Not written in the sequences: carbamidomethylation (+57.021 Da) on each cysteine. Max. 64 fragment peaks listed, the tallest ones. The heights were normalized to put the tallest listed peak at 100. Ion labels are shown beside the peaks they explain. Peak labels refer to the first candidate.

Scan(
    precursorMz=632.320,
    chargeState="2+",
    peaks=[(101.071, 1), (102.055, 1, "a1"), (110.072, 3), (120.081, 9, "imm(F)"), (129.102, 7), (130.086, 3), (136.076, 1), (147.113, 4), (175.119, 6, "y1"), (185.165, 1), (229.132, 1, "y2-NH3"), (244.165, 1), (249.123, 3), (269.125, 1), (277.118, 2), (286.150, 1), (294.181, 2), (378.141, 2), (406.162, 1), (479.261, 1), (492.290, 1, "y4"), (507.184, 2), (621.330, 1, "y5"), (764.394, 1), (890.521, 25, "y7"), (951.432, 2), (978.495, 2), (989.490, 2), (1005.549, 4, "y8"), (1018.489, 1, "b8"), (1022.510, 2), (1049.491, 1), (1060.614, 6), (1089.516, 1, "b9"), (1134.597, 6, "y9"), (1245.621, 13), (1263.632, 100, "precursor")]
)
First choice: EEDLREFVAR
Reliability: 0.99
Modified residues: none; Intensity explained: 70%; Cleavages seen: 7 of 9; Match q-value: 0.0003; From protein: Uncharacterized protein (NEMVEDRAFT_v1g114899, A7SE54); Organism: Nematostella vectensis

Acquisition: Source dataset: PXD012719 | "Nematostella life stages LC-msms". Species: Nematostella vectensis. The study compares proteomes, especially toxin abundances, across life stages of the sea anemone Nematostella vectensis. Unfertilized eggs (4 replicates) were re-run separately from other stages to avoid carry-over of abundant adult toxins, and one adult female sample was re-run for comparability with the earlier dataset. The proteins were cleaved with trypsin. The instrument was Q Exactive. Charge deconvolution was applied to those fragments whose charge was readable.